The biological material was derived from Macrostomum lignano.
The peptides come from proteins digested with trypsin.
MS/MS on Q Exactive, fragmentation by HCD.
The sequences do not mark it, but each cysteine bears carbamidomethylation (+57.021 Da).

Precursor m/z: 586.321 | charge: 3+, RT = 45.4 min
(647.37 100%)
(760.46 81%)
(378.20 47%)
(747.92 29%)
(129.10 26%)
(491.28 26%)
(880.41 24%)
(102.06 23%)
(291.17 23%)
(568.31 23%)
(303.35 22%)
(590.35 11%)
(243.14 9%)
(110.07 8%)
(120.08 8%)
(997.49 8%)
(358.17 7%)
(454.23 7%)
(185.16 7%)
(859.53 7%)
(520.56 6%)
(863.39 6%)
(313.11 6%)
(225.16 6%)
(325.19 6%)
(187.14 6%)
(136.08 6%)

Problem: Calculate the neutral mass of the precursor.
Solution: It is 1755.941 Da, since (m/z − 1.00728) × 3 gives that value.

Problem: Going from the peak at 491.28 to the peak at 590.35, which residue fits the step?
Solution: Delta = 99.07; match: valine (V) (residue mass 99.07).

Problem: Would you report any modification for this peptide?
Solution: No reportable modification.

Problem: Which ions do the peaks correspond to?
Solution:
ion	m/z
y3+	291.17
y4+	378.20
y5+	491.28
y6+	590.35
y7+	647.37
y8+	760.46
y9+	859.53
b2+	243.14
b3+	358.17
b5+	568.31
b9+	997.49
y1-H2O+	129.10
b8-H2O+	880.41
int(PLN)	325.19
int(PLNE)	454.23
immonium E	102.06

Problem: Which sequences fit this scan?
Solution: NKDPLNESVIGVLSGSK, confident, 99%

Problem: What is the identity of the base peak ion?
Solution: The peak at m/z 647.37 is the ion y7+, which here means the last 7 residues (GVLSGSK), charge 1+.

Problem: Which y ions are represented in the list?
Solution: y3, y4, y5, y6, y7, y8 and y9.